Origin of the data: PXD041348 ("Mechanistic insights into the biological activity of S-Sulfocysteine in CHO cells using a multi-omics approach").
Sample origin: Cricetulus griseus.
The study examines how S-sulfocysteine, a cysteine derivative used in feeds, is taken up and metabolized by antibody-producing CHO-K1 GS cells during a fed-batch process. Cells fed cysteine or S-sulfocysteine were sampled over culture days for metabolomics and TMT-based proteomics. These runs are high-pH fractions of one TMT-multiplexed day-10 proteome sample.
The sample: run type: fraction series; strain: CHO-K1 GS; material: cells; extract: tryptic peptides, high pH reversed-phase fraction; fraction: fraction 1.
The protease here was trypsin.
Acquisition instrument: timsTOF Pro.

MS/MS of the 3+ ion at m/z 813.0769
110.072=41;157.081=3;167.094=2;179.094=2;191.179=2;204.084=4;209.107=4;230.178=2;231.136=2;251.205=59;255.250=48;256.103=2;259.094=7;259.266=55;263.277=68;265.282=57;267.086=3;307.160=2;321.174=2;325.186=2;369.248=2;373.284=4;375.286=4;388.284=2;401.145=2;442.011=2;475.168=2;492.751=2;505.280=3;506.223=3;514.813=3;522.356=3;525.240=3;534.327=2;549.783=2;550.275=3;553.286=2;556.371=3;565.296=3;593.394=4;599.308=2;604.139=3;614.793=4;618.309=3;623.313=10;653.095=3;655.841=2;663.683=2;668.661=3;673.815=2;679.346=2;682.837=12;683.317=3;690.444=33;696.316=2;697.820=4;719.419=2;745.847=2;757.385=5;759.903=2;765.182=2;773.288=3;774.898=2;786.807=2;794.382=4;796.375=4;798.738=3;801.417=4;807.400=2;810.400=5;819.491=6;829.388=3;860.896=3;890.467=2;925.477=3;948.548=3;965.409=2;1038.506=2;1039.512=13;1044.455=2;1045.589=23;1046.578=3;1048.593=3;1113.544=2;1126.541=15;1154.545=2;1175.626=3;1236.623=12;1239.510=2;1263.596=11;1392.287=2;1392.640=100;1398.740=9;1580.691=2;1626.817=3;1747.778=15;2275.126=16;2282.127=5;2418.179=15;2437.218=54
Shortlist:
1) (tmtpro)-SC(cam)ASTLDSHEPEEPAAK(tmtpro), confident, 99%
PTMs: a TMTpro tag on the N-terminus, carbamidomethylation on C2 and a TMTpro tag on K17 | Molecular formula: C90[13C]14H167N23[15N]4O37S | Theoretical neutral mass: 2436.2088 Da | Intensity explained: 39% | Cleavages seen: 12 of 16 | Protein: tRNA (adenine(58)-N(1))-methyltransferase non-catalytic subunit TRM6 (Trmt6, G3GSC9) | Residues the ladder does not order: S1-A3, S4-T5, A16-K17
Peak labels: 1392.640 -> b10, 2437.218 -> p, 110.072 -> imm. H, 690.444 -> y4, 1045.589 -> y7, 1126.541 -> b8, 1747.778 -> b13, 1039.512 -> b7, 1263.596 -> b9, 623.313 -> b3, 1398.740 -> y10, 819.491 -> y5, 757.385 -> y11^2, 593.394 -> y3, 1626.817 -> y12, 522.356 -> y2, 948.548 -> y6, 807.400 -> p-NH3^3